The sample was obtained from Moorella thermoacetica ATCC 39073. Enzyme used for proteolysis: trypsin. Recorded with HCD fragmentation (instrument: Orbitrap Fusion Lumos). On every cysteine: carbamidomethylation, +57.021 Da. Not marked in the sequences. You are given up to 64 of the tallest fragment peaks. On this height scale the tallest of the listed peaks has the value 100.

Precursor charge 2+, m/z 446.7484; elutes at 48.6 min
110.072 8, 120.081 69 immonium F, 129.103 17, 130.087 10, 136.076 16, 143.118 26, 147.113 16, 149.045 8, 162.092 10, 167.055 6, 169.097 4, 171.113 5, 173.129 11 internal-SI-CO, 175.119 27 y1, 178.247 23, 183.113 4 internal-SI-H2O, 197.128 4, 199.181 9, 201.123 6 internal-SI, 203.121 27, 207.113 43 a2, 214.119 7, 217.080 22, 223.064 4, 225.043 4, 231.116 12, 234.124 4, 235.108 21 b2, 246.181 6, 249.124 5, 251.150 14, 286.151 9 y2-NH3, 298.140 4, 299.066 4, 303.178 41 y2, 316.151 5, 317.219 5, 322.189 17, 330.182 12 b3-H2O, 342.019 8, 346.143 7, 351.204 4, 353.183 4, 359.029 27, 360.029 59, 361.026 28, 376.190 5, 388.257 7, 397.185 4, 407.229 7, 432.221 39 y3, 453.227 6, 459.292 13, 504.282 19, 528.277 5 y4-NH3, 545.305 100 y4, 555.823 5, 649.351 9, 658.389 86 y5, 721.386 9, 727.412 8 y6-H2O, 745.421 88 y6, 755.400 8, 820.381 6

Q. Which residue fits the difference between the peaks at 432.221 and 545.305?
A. It works out to 113.084, which fits leucine or isoleucine (L/I) (residue mass 113.084).

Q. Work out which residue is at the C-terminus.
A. Residue: arginine (R).

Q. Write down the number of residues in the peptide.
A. 7 residues in total.

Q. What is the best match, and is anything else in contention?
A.
- FSILEQR, near certain, 99%

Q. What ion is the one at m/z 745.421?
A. The ion y6 accounts for m/z 745.421: the last 6 residues (SILEQR), charge 1+.

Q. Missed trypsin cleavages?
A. No.

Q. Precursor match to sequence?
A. The error is +0.9 ppm, given a calculated m/z of 446.7480.

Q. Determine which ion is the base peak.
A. Peak at m/z 545.305, assigned y4: the last 4 residues (LEQR), charge 1+.